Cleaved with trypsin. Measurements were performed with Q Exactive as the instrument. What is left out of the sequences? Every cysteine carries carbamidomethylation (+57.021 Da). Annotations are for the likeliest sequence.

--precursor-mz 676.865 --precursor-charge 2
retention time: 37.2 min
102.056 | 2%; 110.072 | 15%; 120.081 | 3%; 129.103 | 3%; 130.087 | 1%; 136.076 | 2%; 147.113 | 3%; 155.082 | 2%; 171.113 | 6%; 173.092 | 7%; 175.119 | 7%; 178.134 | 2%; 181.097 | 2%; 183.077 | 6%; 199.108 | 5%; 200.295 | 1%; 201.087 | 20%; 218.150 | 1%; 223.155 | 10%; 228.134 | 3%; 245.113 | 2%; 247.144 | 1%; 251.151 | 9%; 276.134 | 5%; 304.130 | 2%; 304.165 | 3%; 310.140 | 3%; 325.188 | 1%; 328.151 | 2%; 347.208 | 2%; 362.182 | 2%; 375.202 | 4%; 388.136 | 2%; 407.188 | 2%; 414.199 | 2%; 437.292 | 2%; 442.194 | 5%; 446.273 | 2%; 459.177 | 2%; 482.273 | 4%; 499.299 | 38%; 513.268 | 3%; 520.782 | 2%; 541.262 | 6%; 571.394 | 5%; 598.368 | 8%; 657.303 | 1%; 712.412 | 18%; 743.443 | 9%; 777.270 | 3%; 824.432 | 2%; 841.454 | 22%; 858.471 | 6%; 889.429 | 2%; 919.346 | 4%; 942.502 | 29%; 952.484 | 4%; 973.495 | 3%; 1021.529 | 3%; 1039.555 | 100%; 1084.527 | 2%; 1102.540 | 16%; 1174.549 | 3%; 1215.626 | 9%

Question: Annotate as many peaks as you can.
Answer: y1 175.119, y4 499.299, y5 598.368, y6 712.412, y7 841.454, y8 942.502, y9 1039.555, b2 201.087, y4-17 482.273, y7-17 824.432, b2-18 183.077, a1 102.056, a2 173.092, int PT-28 171.113, int PT-18 181.097, int PT 199.108, int VQ 228.134, int PTE-18 310.140, int PVQ 325.188, int PTE 328.151, int PTEN 442.194, int PTENV 541.262

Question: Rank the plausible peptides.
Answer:
  EAIPTENVPVQR (99%)

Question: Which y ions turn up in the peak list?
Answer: y1, y4, y5, y6, y7, y8 and y9.

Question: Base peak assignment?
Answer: Identity of m/z 1039.555: y9 - the last 9 residues (PTENVPVQR), charge 1+.

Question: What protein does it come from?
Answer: PEGA domain-containing protein (TPHV1_20153, A0A0B7GY98, Treponema phagedenis), residues 487 to 498; it is shared, with other genes numbering 1.